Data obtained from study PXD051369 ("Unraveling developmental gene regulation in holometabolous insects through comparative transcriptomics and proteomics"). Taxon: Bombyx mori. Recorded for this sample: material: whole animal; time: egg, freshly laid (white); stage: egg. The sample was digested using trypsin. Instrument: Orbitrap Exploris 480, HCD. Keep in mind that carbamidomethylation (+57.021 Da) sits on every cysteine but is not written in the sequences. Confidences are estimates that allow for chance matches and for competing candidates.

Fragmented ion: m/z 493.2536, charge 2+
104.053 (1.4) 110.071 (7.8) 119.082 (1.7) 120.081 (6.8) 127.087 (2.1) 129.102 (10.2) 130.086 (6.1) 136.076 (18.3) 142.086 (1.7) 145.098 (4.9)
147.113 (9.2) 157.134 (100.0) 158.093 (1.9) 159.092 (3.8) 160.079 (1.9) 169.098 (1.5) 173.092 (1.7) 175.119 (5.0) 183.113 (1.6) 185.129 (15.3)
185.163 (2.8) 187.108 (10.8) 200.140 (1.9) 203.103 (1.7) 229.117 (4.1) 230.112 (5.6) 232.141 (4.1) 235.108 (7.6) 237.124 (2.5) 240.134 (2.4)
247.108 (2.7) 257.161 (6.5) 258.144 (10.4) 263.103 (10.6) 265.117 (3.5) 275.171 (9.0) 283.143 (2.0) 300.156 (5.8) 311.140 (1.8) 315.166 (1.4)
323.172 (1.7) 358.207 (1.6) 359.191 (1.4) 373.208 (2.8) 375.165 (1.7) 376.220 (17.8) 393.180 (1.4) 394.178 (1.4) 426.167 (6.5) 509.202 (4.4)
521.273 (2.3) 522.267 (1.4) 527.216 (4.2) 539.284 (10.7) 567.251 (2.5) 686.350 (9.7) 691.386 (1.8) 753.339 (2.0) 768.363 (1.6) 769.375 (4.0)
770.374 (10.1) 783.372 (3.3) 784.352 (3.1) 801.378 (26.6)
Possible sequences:
1. AIDFYTQK [near certain]
PTMs: none
Calculated monoisotopic mass: 984.4916 Da
Explained intensity: 77%
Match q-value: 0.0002
Protein's organism: Bombyx mori
Peak annotations:
157.13: a2
801.38: y6
136.08: Y immonium
376.22: y3
185.13: b2
539.28: y4
263.10: int DF
258.14: y2-NH3
129.10: y1-H2O
686.35: y5
147.11: y1
275.17: y2
235.11: int DF-CO
120.08: F immonium
257.16: y2-H2O
426.17: int DFY
130.09: y1-NH3
300.16: b3
230.11: int TQ
527.22: int DFYT
229.12: int ID
265.12: int YT
783.37: y6-H2O
784.35: y6-NH3
247.11: int YT-H2O
237.12: int YT-CO
521.27: y4-H2O
283.14: int FY-CO
311.14: int FY
375.17: int YTQ-H2O
358.21: y3-H2O
359.19: y3-NH3
393.18: int YTQ